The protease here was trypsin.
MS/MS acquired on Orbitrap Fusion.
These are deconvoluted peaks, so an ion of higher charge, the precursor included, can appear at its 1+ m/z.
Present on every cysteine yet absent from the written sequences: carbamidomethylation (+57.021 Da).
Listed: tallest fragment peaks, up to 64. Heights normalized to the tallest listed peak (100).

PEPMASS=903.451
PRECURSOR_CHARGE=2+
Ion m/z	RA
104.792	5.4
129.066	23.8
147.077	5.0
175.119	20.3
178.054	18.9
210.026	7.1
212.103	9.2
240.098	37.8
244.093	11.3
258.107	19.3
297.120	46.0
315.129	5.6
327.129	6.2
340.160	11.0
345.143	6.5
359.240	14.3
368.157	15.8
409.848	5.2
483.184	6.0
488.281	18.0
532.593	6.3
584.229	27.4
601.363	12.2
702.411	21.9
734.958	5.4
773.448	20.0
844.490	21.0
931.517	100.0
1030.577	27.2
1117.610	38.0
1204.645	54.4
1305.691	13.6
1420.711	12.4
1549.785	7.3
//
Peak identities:
ion	m/z
int GA	129.066
y1	175.119
b2-H2O	240.098
int GAD	244.093
b2	258.107
b3-H2O	297.120
b3	315.129
y3	359.240
b4-H2O	368.157
b5-H2O	483.184
y4	488.281
b6-H2O	584.229
y5	601.363
y6	702.411
y7	773.448
y8	844.490
y9	931.517
y10	1030.577
y11	1117.610
y12	1204.645
y13	1305.691
y14	1420.711
What it could be: {"EQGADTSSVSAATIEAIR": "high"}
Modified residues: none | Elemental formula: C73H124N22O31 | Monoisotopic mass: 1804.8803 Da | Matched intensity: 86% | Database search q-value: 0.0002 | Observed mass: 1804.887 Da | Residues whose order the peaks leave open: E1-Q2, A16-I17